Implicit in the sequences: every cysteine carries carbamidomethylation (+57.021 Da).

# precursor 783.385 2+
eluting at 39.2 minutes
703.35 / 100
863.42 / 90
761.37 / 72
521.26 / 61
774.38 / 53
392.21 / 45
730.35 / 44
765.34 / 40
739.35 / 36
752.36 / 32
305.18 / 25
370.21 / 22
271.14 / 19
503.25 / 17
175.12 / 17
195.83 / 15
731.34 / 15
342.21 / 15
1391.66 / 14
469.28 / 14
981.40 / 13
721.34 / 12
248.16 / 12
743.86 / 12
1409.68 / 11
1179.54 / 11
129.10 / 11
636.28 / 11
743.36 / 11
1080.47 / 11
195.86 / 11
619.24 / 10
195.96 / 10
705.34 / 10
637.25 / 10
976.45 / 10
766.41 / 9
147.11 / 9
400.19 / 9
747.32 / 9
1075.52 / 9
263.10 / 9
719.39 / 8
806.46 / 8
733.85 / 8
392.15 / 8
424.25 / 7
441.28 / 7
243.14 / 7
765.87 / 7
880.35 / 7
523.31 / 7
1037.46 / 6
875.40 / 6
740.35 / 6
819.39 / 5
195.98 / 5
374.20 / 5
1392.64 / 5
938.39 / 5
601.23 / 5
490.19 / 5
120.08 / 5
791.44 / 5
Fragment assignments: no ion series assigned
Potential peptides: not identified
Neutral mass: 1564.755 Da

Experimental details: The sample under study is from Segatella baroniae B14. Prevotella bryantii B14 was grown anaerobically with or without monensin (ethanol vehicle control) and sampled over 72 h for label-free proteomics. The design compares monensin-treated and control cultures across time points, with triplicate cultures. Conditions of this sample: strain: B14; material: cells; medium: M2-B. Digestion: trypsin. MS/MS on Q Exactive HF, fragmentation by HCD.